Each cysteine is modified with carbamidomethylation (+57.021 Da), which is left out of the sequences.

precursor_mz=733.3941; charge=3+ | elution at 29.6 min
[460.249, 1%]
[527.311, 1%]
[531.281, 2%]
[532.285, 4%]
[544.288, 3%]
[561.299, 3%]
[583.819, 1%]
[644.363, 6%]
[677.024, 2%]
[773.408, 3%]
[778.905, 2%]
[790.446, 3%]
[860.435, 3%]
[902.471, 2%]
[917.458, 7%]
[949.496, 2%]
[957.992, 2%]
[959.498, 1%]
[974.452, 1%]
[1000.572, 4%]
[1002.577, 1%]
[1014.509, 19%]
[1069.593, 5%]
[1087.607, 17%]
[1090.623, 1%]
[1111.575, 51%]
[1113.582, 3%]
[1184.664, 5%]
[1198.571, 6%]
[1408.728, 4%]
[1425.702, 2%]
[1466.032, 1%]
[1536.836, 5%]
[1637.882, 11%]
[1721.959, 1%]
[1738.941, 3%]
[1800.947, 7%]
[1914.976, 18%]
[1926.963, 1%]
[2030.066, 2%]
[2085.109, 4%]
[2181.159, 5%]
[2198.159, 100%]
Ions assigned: y4+ at 460.249, y5+ at 531.281, b5+ at 561.299, b11-H2O++ at 583.819, y6+ at 644.363, y7+ at 773.408, b7+ at 790.446, y8+ at 860.435, y9+ at 917.458, y18-NH3++ at 949.496, y18++ at 957.992, b9+ at 1000.572, y10+ at 1014.509, b10-H2O+ at 1069.593, b10+ at 1087.607, y11+ at 1111.575, b11+ at 1184.664, y14+ at 1408.728, y15+ at 1536.836, y16+ at 1637.882, b17+ at 1738.941, y17+ at 1800.947, y18+ at 1914.976, y20+ at 2085.109, prec+ at 2198.159
Match: LGINYTKPISPPGSELAAVDR, confident
Modifications: none; Elemental formula: C98H160N26O31; Calculated mass: 2197.1743 Da; Mass error: -6.3 ppm; Matched intensity: 88%; Bonds covered: 15 of 20; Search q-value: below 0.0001; Organism: Periconia digitata; Residues the ladder does not order: G2-I3, P8-I9, A18-R21

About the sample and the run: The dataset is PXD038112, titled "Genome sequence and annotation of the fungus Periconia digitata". Source species: Periconia digitata. Sample details: strain: Y3 (CNCM I-4278); material: mycelium. Digestion enzyme: trypsin. MS/MS acquired on timsTOF Pro.